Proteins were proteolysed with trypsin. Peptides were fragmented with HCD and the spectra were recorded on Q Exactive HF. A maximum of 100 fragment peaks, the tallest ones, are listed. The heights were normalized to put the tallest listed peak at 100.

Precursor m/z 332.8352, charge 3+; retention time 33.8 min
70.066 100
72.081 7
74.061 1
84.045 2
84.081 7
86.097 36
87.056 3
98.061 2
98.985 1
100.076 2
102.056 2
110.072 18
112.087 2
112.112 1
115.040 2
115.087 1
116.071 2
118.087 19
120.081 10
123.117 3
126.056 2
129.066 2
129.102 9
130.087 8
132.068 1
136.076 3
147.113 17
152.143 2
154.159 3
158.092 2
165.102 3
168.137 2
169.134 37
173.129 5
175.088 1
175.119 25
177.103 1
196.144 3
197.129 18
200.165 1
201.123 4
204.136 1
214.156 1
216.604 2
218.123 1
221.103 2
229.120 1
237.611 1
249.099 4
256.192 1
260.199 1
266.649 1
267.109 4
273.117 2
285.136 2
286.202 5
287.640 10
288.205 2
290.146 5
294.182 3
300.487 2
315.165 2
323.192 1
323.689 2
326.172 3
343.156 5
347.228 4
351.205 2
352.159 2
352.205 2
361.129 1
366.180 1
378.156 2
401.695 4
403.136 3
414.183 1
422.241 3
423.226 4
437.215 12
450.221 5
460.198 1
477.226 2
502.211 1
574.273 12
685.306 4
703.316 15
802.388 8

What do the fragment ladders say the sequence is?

With m/z 332.8352 and charge 3+, the precursor has a neutral mass of 995.484 Da.

From the C-terminus, the y series, with water plus one proton (19.018) as its origin:
y1 175.119: +156.101 = R
y2 290.146: +115.027 = D
y3 437.215: +147.069 = F
y4 574.273: +137.058 = H
y5 703.316: +129.043 = E
y6 802.388: +99.072 = V
Last y ion to whole peptide (MH+): 194.10 = a mass that would fit P + P

Series: b; read from: N-terminus; start: a proton (1.007):
b(n) 294.182: +293.175 = tentatively H + R, order unknown
b(n) 423.226: +129.044 = E

So far the sequence reads [gap 194.10]VEHFDR, with masses in place of the unread parts.

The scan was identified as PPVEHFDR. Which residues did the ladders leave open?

- PP: calculated 194.106, observed 194.10
Its calculated mass is 995.482 Da, and the precursor gives 995.484.

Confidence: very strong
Labelled peaks: 175.119 y1; 290.146 y2; 437.215 y3; 574.273 y4; 287.640 y4++; 703.316 y5; 352.159 y5++; 802.388 y6; 401.695 y6++; 450.221 y7++; 294.182 b3; 423.226 b4; 158.092 y1-NH3; 273.117 y2-NH3; 685.306 y5-H2O; 343.156 y5-H2O++; 177.103 b2-H2O; 169.134 int PV-CO; 197.129 int PV; 201.123 int VE-CO; 229.120 int VE; 249.099 int EH-H2O; 267.109 int EH; 285.136 int HF; 326.172 int PVE; 366.180 int VEH; 70.066 Imm-P; 72.081 Imm-V; 84.045 Imm-E-H2O; 102.056 Imm-E; 110.072 Imm-H; 112.087 Imm-R-NH3; 120.081 Imm-F